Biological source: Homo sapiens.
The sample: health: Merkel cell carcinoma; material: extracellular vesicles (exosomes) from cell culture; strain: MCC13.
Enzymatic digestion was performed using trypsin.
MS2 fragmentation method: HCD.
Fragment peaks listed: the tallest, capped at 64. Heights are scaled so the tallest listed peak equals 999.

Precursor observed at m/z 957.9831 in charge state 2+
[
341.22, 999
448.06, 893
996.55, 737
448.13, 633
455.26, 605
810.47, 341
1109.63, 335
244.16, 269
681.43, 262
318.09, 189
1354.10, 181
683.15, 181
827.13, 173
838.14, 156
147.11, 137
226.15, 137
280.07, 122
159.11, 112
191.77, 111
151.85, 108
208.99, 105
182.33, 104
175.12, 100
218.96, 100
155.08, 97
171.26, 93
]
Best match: VSNDN(+0.98)QFLWELIGGPPK
Certainty: 45%
Close rivals: VSN(+0.98)DNQFLWELIGGPPK - 25%; VSNDNQ(+0.98)FLWELIGGPPK - 25%
Protein's organism: Homo sapiens
Assigned peaks (top candidate): y(1) (147.11), y(2) (244.16), y(3) (341.22), y(5) (455.26), y(7) (681.43), y(8) (810.47), y(9) (996.55), y(10) (1109.63), y(2)-H2O (226.15), a(2) (159.11), int(GP) (155.08)